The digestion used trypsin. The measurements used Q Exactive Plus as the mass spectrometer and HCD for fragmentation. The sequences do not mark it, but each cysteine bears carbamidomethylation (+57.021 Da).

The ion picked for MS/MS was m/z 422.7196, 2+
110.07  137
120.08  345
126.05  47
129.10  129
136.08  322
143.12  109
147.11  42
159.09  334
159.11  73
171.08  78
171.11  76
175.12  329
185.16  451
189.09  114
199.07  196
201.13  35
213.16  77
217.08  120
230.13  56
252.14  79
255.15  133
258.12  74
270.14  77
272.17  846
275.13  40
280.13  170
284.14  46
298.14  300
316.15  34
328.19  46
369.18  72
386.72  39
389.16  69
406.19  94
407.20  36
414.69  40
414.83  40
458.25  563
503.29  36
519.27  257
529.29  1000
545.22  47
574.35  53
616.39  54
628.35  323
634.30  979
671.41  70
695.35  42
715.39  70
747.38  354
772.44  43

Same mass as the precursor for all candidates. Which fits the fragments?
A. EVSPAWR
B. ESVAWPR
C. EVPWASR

The answer is B.

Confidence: 0.99
Interpreted peaks: 175.12 [y1], 272.17 [y2], 458.25 [y3], 529.29 [y4], 628.35 [y5], 715.39 [y6], 217.08 [b2], 316.15 [b3], 255.15 [y2-NH3], 199.07 [b2-H2O], 298.14 [b3-H2O], 369.18 [b4-H2O], 189.09 [a2], 143.12 [internal-VA-CO], 171.11 [internal-VA], 230.13 [internal-AW-CO], 258.12 [internal-AW], 159.09 [Imm-W]